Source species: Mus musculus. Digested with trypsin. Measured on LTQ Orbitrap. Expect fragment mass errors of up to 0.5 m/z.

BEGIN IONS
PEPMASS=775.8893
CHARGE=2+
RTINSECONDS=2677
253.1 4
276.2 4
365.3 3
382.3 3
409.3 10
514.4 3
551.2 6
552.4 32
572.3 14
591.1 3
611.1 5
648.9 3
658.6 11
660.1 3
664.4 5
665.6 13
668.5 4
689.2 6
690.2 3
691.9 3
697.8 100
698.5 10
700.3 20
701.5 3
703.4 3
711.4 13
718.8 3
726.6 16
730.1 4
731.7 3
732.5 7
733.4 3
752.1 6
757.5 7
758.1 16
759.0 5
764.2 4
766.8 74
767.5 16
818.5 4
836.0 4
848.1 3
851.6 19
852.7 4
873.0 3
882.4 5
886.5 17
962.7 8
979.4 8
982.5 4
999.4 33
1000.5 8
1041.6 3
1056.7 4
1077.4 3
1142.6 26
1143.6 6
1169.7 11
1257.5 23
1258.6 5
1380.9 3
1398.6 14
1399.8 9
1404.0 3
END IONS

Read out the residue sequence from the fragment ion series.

Since the precursor at m/z 775.8893 has charge 2+, its neutral mass is 1549.764 Da.

y ladder (C-terminus first), start = water + proton (19.018):
y? 382.3: +363.3 = an unread stretch
y? 552.4: +170.1 = a gap that could be A + V, or G + L/I
y? 665.6: +113.2 = L/I
y? 851.6: +186.0 = W
y? 979.4: +127.8 = K/Q
y? 1142.6: +163.2 = Y
y? 1257.5: +114.9 = D
Delta (MH+ - last y): 293.3 = a gap that could be H + R

In the b series, reading runs from the N-terminus and begins at a proton (1.007):
b? 409.3: +408.3 = an unread stretch
b? 572.3: +163.0 = Y
b? 700.3: +128.0 = K/Q
b? 886.5: +186.2 = W
b? 999.4: +112.9 = L/I
b? 1056.7: +57.3 = G
b? 1169.7: +113.0 = L/I
b? 1398.6: +228.9 = a gap that could be D + N, or K/Q + T
Step from the last b ion to MH+ less water: 134.2 = an unread stretch

Reading, N- to C-terminus: <gap 293.3>DY(K/Q)WLGL<gap 228.9><gap 134.2> (unresolved stretches are given as masses). Each L may be isoleucine.

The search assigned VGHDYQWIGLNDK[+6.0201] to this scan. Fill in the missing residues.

293.3 Da is VGH, whose residues add up to 293.149.
228.9 Da is ND, whose residues add up to 229.070.
134.2 Da is K[+6.0201], whose residues add up to 134.115.
Its calculated mass is 1549.762 Da, and the precursor gives 1549.764.

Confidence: 99%
Assigned peaks:
* 276.2 = b3-H2O
* 365.3 = y3-NH3
* 382.3 = y3
* 409.3 = b4
* 552.4 = y5
* 572.3 = b5
* 665.6 = y6
* 697.8 = y11^2+
* 700.3 = b6
* 726.6 = y12^2+
* 766.8 = parent-H2O^2+
* 851.6 = y7
* 852.7 = y7 13C
* 886.5 = b7
* 962.7 = y8-NH3
* 979.4 = y8
* 982.5 = b8-NH3
* 999.4 = b8
* 1000.5 = b8 13C
* 1056.7 = b9
* 1142.6 = y9
* 1143.6 = y9 13C
* 1169.7 = b10
* 1257.5 = y10
* 1258.6 = y10 13C
* 1398.6 = b12